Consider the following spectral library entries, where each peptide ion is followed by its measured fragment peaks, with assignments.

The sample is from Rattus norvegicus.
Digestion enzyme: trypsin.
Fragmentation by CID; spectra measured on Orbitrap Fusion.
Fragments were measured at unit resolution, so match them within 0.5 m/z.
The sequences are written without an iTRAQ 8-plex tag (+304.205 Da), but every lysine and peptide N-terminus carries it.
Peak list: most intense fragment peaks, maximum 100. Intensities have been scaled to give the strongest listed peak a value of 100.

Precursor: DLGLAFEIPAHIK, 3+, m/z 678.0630
(305.15 6) | (351.29 10) <y3^2> | (418.31 6) | (420.27 8) <b1> | (435.30 22) <y5^2> | (435.82 13) | (451.42 26) <y1> | (452.38 7) | (459.31 12) | (461.31 5) <b6^2>
(484.30 11) | (488.75 5) | (491.88 22) <y6^2> | (492.42 16) | (498.32 21) | (513.38 7) | (516.35 8) | (556.37 6) <y7^2> | (557.43 7) | (563.29 12)
(564.39 20) <y2> | (573.35 8) | (574.45 33) | (575.43 100) | (584.44 8) | (590.36 5) <b3> | (602.26 10) | (604.34 7) | (611.38 6) | (615.76 6)
(616.32 7) | (617.86 11) | (618.36 6) | (619.93 5) | (622.44 7) | (625.89 5) | (626.41 5) | (626.84 5) | (634.38 6) | (640.03 16)
(643.09 5) | (645.04 5) | (646.59 7) | (647.57 6) | (650.42 6) | (651.41 7) | (660.32 20) | (661.37 12) | (662.48 5) | (666.23 6)
(666.94 5) | (668.38 5) | (668.84 13) | (669.34 13) | (669.82 7) | (701.42 8) <y3> | (703.41 10) <b4> | (704.50 7) | (705.04 5) | (720.94 6)
(721.98 7) <y10^2> | (728.97 6) | (732.49 6) | (734.94 11) <b11^2> | (735.48 8) | (735.92 6) | (756.53 13) <b5-H2O> | (757.55 5) <b5-H2O+i> | (774.44 14) <b5> | (775.48 6) <b5+i>
(776.45 5) | (776.99 5) | (791.56 11) <b12^2> | (792.04 13) | (803.78 8) | (804.18 11) | (804.72 6) | (806.38 6) | (807.05 7) | (807.49 12) <y12^2>
(808.02 5) | (817.49 5) | (823.49 9) | (823.89 14) | (832.56 5) | (833.46 5) | (864.53 10) | (864.99 9) | (865.45 5) | (869.55 43) <y5>
(870.54 14) <y5+i> | (871.35 5) | (907.51 6) | (917.53 6) | (945.99 5) | (1050.61 31) <b7> | (1051.55 15) <b7+i> | (1052.53 5) | (1163.68 16) <b8> | (1164.65 11) <b8+i>
P(correct): 0.99

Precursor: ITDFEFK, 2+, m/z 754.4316
(232.19 7) | (305.13 10) | (335.24 6) | (336.26 10) | (418.36 47) <b1> | (419.30 7) <b1+i> | (451.35 23) <y1> | (480.21 7) | (519.41 11) <b2> | (582.39 12)
(598.40 30) <y2> | (599.44 6) <y2+i> | (634.42 62) <b3> | (635.40 13) <b3+i> | (639.41 6) | (649.37 7) | (650.37 19) | (651.42 8) | (662.37 24) | (662.71 6)
(663.38 6) | (672.45 6) | (691.11 8) | (696.24 10) | (703.89 10) | (704.51 11) | (705.39 7) | (709.46 11) <y3-H2O> | (710.38 8) | (713.08 7)
(722.82 9) | (725.59 6) | (727.34 15) <y3> | (727.87 9) | (732.41 11) | (735.85 8) | (736.40 21) | (737.45 19) | (739.61 9) | (742.38 10)
(743.42 10) | (745.02 9) | (745.48 36) <precursor-H2O^2> | (746.06 20) | (781.54 8) <b4> | (782.68 6) | (788.04 9) | (788.76 7) | (797.40 6) | (807.93 8)
(811.96 6) | (833.40 11) | (839.33 6) | (839.73 7) | (840.12 9) | (845.07 7) | (845.76 7) | (846.48 23) | (846.95 7) | (847.49 7)
(868.08 6) | (873.59 8) | (874.50 62) <y4> | (874.96 8) | (875.49 21) | (879.33 6) | (887.39 7) | (897.66 8) | (910.53 30) <b5> | (911.51 18) <b5+i>
(916.23 6) | (917.33 7) | (929.57 6) | (951.90 6) | (957.59 6) | (958.03 7) | (982.56 6) | (989.46 22) <y5> | (990.53 6) <y5+i> | (1001.72 10)
(1057.50 15) <b6> | (1058.71 10) | (1074.54 7) | (1090.61 80) <y6> | (1091.58 41) <y6+i> | (1132.55 6) | (1203.66 100) | (1204.28 7) | (1204.68 59) | (1205.63 12)
(1285.64 35) | (1286.61 22) | (1287.76 8) | (1289.68 21) | (1290.70 12) | (1342.80 6) | (1359.81 14) | (1360.73 15) | (1361.81 6) | (1365.75 6)
P(correct): 0.98

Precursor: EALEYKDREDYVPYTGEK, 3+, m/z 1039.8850
(434.25 14) <b1> | (451.47 24) <y1> | (505.40 12) <b2> | (738.56 12) <y4> | (747.53 19) <b4> | (831.05 40) <y11^2> | (831.50 28) | (832.03 11) | (832.57 11) | (837.49 12)
(840.51 13) | (846.56 12) | (849.20 11) | (850.47 12) | (853.54 13) | (882.42 12) | (904.62 18) | (905.51 11) | (906.50 13) | (910.60 16) <b5>
(911.47 17) | (913.80 12) | (924.63 21) | (925.55 24) | (929.01 14) | (929.57 100) <b10^2> | (930.05 70) | (930.55 39) | (932.72 13) | (935.64 34)
(936.56 28) | (938.38 11) | (939.58 12) | (966.03 20) | (966.54 22) | (967.18 28) | (967.51 18) | (967.90 24) | (990.70 14) | (995.54 11)
(998.60 88) <y6> | (999.60 43) <y6+i> | (1000.04 11) | (1000.67 11) | (1011.10 35) <b11^2> | (1011.62 13) | (1012.15 15) | (1016.12 12) | (1019.73 23) | (1020.26 16)
(1021.57 46) | (1022.56 54) | (1023.04 12) | (1024.86 16) | (1025.37 13) | (1027.54 13) | (1028.62 11) | (1046.66 13) | (1060.67 60) <b12^2> | (1061.16 40)
(1061.61 33) | (1062.08 17) | (1186.18 20) <y14^2> | (1186.74 16) | (1187.21 14) | (1260.76 60) <y8> | (1261.76 36) <y8+i> | (1262.65 12) | (1334.27 21) | (1334.75 22)
(1335.23 17) | (1342.75 32) <b6 or y17^2> | (1343.20 21) | (1343.72 26) | (1344.20 15) | (1398.27 21) | (1398.81 21) | (1399.32 23) | (1407.31 92) | (1407.80 91)
(1408.27 88) | (1408.75 50) | (1448.29 22) | (1448.79 21) | (1449.34 31) | (1449.82 17) | (1450.29 38) | (1450.82 32) | (1451.31 35) | (1451.79 15)
(1457.91 42) <b7> | (1458.90 17) <b7+i> | (1476.30 11) | (1476.80 11) | (1480.84 11) | (1485.80 15) | (1486.31 12) | (1488.35 13) | (1489.36 14) | (1489.86 13)
P(correct): 0.99

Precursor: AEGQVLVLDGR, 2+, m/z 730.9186
(232.08 24) <y2> | (262.21 21) | (348.25 12) <a1> | (376.28 21) <b1> | (387.30 10) | (460.31 11) <y4> | (467.35 26) | (468.28 12) | (505.34 31) <b2> | (522.39 8)
(536.43 11) | (537.32 22) | (549.32 21) | (550.36 16) | (565.37 15) | (566.36 9) | (569.31 9) | (571.36 11) | (612.25 10) | (613.49 9)
(626.46 63) | (627.42 46) | (628.42 12) | (629.45 9) | (630.38 13) | (631.23 21) | (643.36 10) | (644.11 9) | (650.44 10) | (656.85 9)
(657.56 12) | (669.90 10) | (672.05 9) | (672.51 16) <y6> | (677.84 13) | (678.42 15) | (679.17 20) | (679.83 15) | (681.44 10) | (682.31 17)
(682.90 13) | (687.91 11) | (690.38 20) <b4> | (694.43 11) | (695.43 9) | (696.34 13) | (697.95 11) | (700.07 9) | (701.08 10) | (701.48 24)
(703.45 12) | (708.43 10) | (709.43 10) | (710.46 16) | (711.31 9) | (712.40 100) | (712.88 10) | (713.43 66) | (714.15 14) | (714.53 9)
(715.31 12) | (715.67 12) | (716.15 17) | (716.61 22) | (717.27 9) | (718.33 11) | (718.82 10) | (719.36 11) | (720.34 11) | (720.97 21)
(721.42 25) | (721.91 38) <precursor-H2O^2> | (722.44 62) | (722.92 16) | (723.38 9) | (778.14 14) | (789.27 18) | (796.70 9) | (808.46 9) | (816.12 11)
(862.46 9) | (865.41 11) | (889.20 11) | (899.30 15) | (902.45 11) | (909.03 10) | (924.82 10) | (956.52 21) <y9> | (956.85 8) | (957.61 14)
(959.35 13) | (1001.64 15) <b7> | (1085.63 21) <y10> | (1086.60 19) | (1156.65 47) | (1157.66 23) | (1229.83 43) <b9> | (1230.80 30) <b9+i> | (1242.67 13) | (1318.88 15)
P(correct): 0.99

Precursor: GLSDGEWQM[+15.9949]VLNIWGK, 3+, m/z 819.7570
(379.25 26) | (451.40 13) <y1> | (508.41 31) <y2> | (509.38 10) <y2+i> | (548.42 9) | (556.90 31) | (557.42 14) | (559.44 16) | (565.87 11) | (601.41 10)
(602.38 12) | (633.41 8) | (639.34 17) | (639.89 17) | (640.85 7) | (645.43 9) | (662.42 15) | (662.85 24) <b9^2> | (663.43 65) | (663.93 13)
(694.50 71) <y3> | (695.50 19) <y3+i> | (700.41 9) | (712.36 20) <b10^2> | (712.82 12) | (715.44 22) | (716.46 15) | (720.44 8) | (750.51 7) | (761.97 8)
(768.94 15) <b11^2> | (769.41 10) | (769.98 10) | (772.58 7) | (773.45 7) | (781.95 8) | (786.92 10) | (787.33 9) | (788.62 8) | (789.49 7)
(790.48 7) | (792.78 19) | (793.26 12) | (795.22 10) | (798.65 8) | (799.39 12) | (799.75 13) | (801.44 11) | (802.46 17) | (804.26 8)
(804.97 8) | (807.66 11) <y4> | (808.29 8) | (809.19 9) | (810.25 12) | (810.71 8) | (863.50 8) <b6> | (882.05 8) | (882.48 100) <b13^2> | (882.97 96)
(883.54 41) | (884.08 7) | (884.60 8) | (919.71 7) | (920.17 9) | (921.62 20) <y5> | (922.17 15) | (922.68 7) | (933.55 9) | (956.20 8)
(956.64 9) | (958.48 7) | (961.96 8) | (963.02 7) | (975.50 12) <b14^2> | (976.01 16) | (990.34 11) | (992.55 7) | (999.52 21) | (1000.00 23)
(1000.57 13) | (1004.59 8) | (1007.54 11) | (1010.84 9) | (1034.73 14) <y6> | (1048.54 7) <y15^2> | (1048.95 7) | (1049.43 9) <b7> | (1073.03 14) | (1073.53 25)
(1074.09 9) | (1077.09 16) | (1077.57 8) | (1078.09 9) | (1118.11 8) | (1118.58 13) | (1119.08 9) | (1120.03 10) | (1120.55 15) | (1121.15 7)
P(correct): 0.99